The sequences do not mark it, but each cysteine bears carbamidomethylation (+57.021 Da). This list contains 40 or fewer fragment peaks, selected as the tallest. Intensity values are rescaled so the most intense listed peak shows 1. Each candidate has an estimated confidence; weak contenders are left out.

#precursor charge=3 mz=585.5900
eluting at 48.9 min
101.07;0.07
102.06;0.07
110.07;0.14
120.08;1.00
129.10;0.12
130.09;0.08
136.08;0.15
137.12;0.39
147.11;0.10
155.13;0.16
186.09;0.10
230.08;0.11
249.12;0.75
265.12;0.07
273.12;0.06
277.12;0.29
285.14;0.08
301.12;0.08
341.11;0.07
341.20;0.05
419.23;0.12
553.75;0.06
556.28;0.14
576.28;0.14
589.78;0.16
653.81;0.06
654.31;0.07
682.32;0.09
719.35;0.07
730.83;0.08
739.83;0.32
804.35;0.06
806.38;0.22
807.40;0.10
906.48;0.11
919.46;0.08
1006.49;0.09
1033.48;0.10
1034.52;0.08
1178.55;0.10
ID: FEDGGAGDSLSYHSGQK
Confidence: probable, 90%
Formula: C74H107N21O29; Precursor mass error: -3.5 ppm; Observed mass: 1753.748 Da; Order not fixed by the main ion series: G4-A6, G7-D8, S14-Q16
Matched peaks: 101.07 = imm Q | 102.06 = imm E | 110.07 = imm H | 120.08 = imm F | 129.10 = y(1)-H2O | 130.09 = y(1)-NH3 | 136.08 = imm Y | 147.11 = y(1) | 230.08 = int(DGG) | 249.12 = a(2) | 273.12 = int(SGQ) | 277.12 = b(2) | 301.12 = int(DGGA) | 419.23 = y(4) | 556.28 = y(5) | 589.78 = y(11)²⁺ | 682.32 = y(14)²⁺ | 719.35 = y(6) | 730.83 = y(15)-H2O²⁺ | 739.83 = y(15)²⁺ | 804.35 = y(16)²⁺ | 806.38 = y(7) | 919.46 = y(8) | 1006.49 = y(9) | 1178.55 = y(11)

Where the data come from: Source species: Homo sapiens. MS/MS fragmentation: HCD.